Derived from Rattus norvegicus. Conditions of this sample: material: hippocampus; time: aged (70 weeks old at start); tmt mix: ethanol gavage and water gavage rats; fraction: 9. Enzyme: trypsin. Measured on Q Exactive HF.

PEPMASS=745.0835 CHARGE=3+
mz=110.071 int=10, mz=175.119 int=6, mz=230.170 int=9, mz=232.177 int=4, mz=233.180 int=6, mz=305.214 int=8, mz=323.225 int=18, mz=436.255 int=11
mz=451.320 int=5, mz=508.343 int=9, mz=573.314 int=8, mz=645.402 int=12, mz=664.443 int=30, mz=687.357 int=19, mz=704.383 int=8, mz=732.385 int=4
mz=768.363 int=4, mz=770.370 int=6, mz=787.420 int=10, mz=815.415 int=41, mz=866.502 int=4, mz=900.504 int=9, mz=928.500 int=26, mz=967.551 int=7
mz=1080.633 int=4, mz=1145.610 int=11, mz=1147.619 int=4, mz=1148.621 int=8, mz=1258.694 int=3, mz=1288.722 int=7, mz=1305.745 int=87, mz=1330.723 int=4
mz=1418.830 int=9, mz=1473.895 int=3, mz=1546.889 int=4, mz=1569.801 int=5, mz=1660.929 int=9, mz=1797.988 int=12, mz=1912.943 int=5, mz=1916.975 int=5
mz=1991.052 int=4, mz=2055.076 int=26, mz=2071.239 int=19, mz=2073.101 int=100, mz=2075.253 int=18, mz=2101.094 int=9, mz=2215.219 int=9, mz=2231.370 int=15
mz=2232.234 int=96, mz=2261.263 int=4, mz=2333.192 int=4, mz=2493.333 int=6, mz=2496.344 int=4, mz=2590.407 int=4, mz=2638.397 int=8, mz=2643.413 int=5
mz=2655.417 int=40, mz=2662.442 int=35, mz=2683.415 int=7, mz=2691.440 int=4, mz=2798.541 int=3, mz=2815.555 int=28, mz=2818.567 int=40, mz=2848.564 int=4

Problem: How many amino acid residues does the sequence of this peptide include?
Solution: Peptide length = 14 residues.

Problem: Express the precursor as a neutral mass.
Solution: Evaluating 3 × (m/z − 1.00728) gives 2232.229 Da.

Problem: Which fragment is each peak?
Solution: 175.119 = y1; 664.443 = y3; 866.502 = y5; 967.551 = y6; 1080.633 = y7; 1305.745 = y9; 1418.830 = y10; 1546.889 = y11; 1660.929 = y12; 1797.988 = y13; 436.255 = b1; 573.314 = b2; 687.357 = b3; 815.415 = b4; 928.500 = b5; 1569.801 = b11; 1288.722 = y9-NH3; 787.420 = a4; 900.504 = a5; 110.071 = imm H; 305.214 = intact tag

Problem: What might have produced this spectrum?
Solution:
  (+304.21)-MHNQIPQITSDGK(+304.21)R: 99%

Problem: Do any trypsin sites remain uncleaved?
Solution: It contains 1, located after K13.

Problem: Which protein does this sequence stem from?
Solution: ATP-dependent RNA helicase DDX1 (Ddx1, Q641Y8), residues 387 to 400.

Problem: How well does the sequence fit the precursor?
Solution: Theoretical m/z 745.0837; mass error -0.3 ppm.

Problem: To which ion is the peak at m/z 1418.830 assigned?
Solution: m/z 1418.830: y10, the last 10 residues (IPQITSDGKR), charge 1+.